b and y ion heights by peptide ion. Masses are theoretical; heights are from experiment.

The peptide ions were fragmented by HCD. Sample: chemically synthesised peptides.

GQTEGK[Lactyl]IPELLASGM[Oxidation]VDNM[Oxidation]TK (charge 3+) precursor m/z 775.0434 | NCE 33
(1537.724 | 13.8) [y14+] (1198.544 | 20.2) [y11+] (1125.579 | 39.8) [b10+]
(1085.460 | 64.5) [y10+] (1014.423 | 100.0) [y9+] (1012.495 | 59.2) [b9+]
(927.391 | 59.1) [y8+] (870.370 | 14.5) [y7+] (786.399 | 54.2) [b7+]
(769.365 | 51.5) [y14++] (723.334 | 57.3) [y6+] (673.315 | 30.7) [b6+]
(624.266 | 65.8) [y5+] (509.239 | 44.9) [y4+] (416.178 | 17.8) [b4+]
(395.196 | 20.8) [y3+] (287.135 | 14.0) [b3+] (248.160 | 24.1) [y2+]
(186.087 | 66.0) [b2+] (147.113 | 76.7) [y1+]

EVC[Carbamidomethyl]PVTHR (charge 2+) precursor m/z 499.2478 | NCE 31
(868.446 | 1.4) [y7+] (823.377 | 1.3) [b7+] (769.377 | 33.8) [y6+]
(686.318 | 0.1) [b6+] (609.347 | 100.0) [y5+] (512.294 | 15.4) [y4+]
(413.226 | 21.3) [y3+] (389.149 | 6.9) [b3+] (385.192 | 34.1) [y6++]
(312.178 | 9.2) [y2+] (305.177 | 27.0) [y5++] (256.651 | 0.9) [y4++]
(229.118 | 11.1) [b2+] (175.119 | 23.6) [y1+]

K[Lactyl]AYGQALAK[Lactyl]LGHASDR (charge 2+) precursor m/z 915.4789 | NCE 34
(1558.797 | 49.1) [y14+] (1395.734 | 62.5) [y13+] (1338.712 | 22.4) [y12+]
(1210.654 | 83.6) [y11+] (1139.617 | 89.5) [y10+] (1026.533 | 100.0) [y9+]
(955.496 | 54.1) [y8+] (875.462 | 13.6) [b8+] (755.379 | 66.9) [y7+]
(691.341 | 13.7) [b6+] (642.295 | 65.3) [y6+] (620.304 | 6.9) [b5+]
(585.274 | 32.0) [y5+] (570.312 | 8.2) [y10++] (448.215 | 25.9) [y4+]
(435.224 | 51.3) [b3+] (377.178 | 24.8) [y3+] (290.146 | 9.4) [y2+]
(272.160 | 60.8) [b2+] (175.119 | 70.8) [y1+]

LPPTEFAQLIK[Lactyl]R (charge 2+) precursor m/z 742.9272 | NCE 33
(1371.763 | 1.6) [y11+] (1274.710 | 92.2) [y10+] (1177.658 | 15.7) [y9+]
(1076.610 | 11.6) [y8+] (997.535 | 2.0) [b9+] (947.567 | 18.0) [y7+]
(884.451 | 2.0) [b8+] (800.499 | 12.3) [y6+] (756.393 | 1.4) [b7+]
(729.462 | 6.9) [y5+] (686.385 | 100.0) [y11++] (637.859 | 12.0) [y10++]
(601.403 | 4.9) [y4+] (538.287 | 1.3) [b5+] (488.319 | 4.5) [y3+]
(409.245 | 0.8) [b4+] (375.235 | 4.9) [y2+] (211.144 | 13.0) [b2+]
(175.119 | 11.4) [y1+]